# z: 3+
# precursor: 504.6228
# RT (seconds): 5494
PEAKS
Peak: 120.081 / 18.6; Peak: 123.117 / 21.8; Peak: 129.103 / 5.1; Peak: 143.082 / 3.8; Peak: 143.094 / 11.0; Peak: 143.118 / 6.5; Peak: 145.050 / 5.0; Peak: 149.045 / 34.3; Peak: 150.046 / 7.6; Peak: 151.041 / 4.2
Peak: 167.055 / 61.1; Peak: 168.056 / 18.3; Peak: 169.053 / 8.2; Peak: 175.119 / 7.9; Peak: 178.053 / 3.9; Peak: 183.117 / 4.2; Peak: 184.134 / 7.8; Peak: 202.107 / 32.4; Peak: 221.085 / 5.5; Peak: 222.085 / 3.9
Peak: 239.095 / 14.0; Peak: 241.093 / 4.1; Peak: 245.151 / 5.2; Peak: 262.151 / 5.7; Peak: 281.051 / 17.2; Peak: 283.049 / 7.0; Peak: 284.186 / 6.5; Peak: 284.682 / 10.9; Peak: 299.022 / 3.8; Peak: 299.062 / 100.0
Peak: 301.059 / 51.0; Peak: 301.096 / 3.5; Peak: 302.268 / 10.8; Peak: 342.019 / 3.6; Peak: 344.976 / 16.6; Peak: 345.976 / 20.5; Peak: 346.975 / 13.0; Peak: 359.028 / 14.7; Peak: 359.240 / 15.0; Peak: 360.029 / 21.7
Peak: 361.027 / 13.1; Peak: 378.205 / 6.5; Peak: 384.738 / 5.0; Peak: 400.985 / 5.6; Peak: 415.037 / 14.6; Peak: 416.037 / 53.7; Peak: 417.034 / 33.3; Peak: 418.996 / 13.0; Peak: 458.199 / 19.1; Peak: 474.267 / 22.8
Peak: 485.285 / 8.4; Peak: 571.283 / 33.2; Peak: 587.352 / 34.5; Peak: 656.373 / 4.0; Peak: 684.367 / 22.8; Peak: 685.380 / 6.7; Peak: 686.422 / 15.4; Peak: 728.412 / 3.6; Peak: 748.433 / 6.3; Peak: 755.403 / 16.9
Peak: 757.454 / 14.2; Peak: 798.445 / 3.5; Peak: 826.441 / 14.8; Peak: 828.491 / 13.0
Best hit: RGEDLIAAVLDLAR
P(correct): 99%
Could also be: nothing close
Precursor error: -0.1 ppm
Cleavages seen: 9 of 13
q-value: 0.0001
Protein: Pyruvate dehydrogenase (PDH, D8LEK3)
Species: Ectocarpus siliculosus
Order not shown by the fragments: R1-D4, L12-A13
Peak identities: y1 at 175.119, y3 at 359.240, b7^2 at 378.205, b4 at 458.199, y4 at 474.267, b5 at 571.283, y5 at 587.352, a6 at 656.373, b6 at 684.367, y6 at 686.422, b7 at 755.403, y7 at 757.454, a8 at 798.445, b8 at 826.441, y8 at 828.491

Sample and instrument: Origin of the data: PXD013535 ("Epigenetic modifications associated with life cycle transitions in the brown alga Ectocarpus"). Sample source (organism): Ectocarpus siliculosus. Sample conditions: strain: Ec32; material: histones from isolated nuclei; extract: acid-extracted histones, SDS-PAGE gel band, protease digest. The peptides result from digestion with trypsin. Acquisition details: instrument Q Exactive HF-X, fragmentation HCD.